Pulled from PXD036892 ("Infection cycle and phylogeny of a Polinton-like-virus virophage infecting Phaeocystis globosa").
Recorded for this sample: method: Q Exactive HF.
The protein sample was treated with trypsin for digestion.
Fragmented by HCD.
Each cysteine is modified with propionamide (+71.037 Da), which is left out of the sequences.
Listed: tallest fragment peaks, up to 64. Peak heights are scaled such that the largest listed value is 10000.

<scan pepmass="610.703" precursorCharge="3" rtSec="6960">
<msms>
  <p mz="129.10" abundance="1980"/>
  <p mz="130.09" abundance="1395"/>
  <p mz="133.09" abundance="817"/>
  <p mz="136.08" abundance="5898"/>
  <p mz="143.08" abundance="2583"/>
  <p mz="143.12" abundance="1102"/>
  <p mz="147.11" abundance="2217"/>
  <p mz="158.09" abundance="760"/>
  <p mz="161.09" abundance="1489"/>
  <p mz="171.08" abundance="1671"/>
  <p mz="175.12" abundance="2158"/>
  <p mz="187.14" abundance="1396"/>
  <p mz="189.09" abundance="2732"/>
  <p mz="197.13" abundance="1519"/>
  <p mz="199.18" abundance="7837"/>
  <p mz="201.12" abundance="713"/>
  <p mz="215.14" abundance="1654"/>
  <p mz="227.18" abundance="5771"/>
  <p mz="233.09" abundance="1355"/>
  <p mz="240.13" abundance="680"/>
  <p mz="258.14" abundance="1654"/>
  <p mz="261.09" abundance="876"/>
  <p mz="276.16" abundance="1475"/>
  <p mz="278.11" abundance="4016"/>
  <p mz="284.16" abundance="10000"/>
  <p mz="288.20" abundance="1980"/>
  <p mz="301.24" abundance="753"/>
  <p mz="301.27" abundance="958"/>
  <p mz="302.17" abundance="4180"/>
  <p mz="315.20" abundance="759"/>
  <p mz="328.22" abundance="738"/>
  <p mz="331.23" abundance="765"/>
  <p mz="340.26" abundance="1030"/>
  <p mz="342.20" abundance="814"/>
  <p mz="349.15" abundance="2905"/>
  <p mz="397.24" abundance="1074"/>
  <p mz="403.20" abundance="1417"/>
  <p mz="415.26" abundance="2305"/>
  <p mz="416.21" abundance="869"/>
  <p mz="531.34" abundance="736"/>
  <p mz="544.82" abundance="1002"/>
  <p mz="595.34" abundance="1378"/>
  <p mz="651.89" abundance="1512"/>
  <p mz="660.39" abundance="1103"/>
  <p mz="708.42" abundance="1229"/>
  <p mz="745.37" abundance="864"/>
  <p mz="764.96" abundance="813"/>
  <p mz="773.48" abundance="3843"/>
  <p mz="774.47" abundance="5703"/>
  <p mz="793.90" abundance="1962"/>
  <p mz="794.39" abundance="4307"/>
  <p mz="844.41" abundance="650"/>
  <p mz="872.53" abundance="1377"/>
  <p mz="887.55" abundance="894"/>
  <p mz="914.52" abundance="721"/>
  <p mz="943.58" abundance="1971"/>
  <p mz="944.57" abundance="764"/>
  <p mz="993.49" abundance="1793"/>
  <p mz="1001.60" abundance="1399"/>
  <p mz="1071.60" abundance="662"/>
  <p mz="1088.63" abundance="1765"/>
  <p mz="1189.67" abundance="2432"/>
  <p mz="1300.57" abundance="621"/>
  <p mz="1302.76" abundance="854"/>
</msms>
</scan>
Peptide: STLLILTSNIGSK[Methyl]VIEK, 0.80
Neutral mass: 1829.087 Da
Ions assigned: b3-H2O = 284.16, y7 = 774.47, b3 = 302.17, b2 = 189.09, y11 = 1189.67, b4 = 415.26, y1 = 147.11, y1-H2O = 129.10, y10 = 1088.63, b2-H2O = 171.08, y2-H2O = 258.14, y12^2 = 651.89, a2 = 161.09, y2 = 276.16, y9 = 1001.60, y1-NH3 = 130.09, y11^2 = 595.34, y13^2 = 708.42, b4-H2O = 397.24, int LLI = 340.26, y10^2 = 544.82, y8 = 887.55, y12 = 1302.76, int VIE = 342.20, y14^2 = 764.96, int TLL = 328.22, y10-NH3 = 1071.60